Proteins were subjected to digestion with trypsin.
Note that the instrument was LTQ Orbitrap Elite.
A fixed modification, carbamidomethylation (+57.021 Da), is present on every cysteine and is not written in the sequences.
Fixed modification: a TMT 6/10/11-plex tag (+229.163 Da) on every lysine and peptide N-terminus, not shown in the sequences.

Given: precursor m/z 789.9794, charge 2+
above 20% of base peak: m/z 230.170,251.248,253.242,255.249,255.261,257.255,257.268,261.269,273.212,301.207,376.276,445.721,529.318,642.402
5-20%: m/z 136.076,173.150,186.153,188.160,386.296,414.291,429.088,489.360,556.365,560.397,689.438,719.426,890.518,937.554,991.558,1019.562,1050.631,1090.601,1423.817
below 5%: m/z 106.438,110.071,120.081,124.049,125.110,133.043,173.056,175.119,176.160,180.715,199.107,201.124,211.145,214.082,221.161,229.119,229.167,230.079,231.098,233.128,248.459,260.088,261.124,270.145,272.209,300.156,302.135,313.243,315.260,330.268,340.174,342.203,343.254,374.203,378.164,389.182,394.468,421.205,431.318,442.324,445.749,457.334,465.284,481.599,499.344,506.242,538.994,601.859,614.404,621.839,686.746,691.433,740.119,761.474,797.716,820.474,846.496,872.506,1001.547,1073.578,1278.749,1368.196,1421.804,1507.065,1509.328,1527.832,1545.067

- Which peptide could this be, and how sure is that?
  ALDLFTEAIK
Match confidence: very strong

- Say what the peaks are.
  * 376.276 = y1
* 489.360 = y2
* 560.397 = y3
* 689.438 = y4
* 937.554 = y6
* 1050.631 = y7
* 1278.749 = y9
* 301.207 = b1
* 414.291 = b2
* 529.318 = b3
* 642.402 = b4
* 890.518 = b6
* 1019.562 = b7
* 1090.601 = b8
* 872.506 = b6-H2O
* 1001.547 = b7-H2O
* 273.212 = a1
* 386.296 = a2
* 614.404 = a4
* 302.135 = internal-TEA
* 342.203 = internal-LDL
* 378.164 = internal-FTE
* 120.081 = F immonium
* 230.170 = whole tag

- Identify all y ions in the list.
  y1, y2, y3, y4, y6, y7 and y9.

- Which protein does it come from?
  ST13 Hsp70 interacting protein (A0A3Q2E096), residues 136 to 145.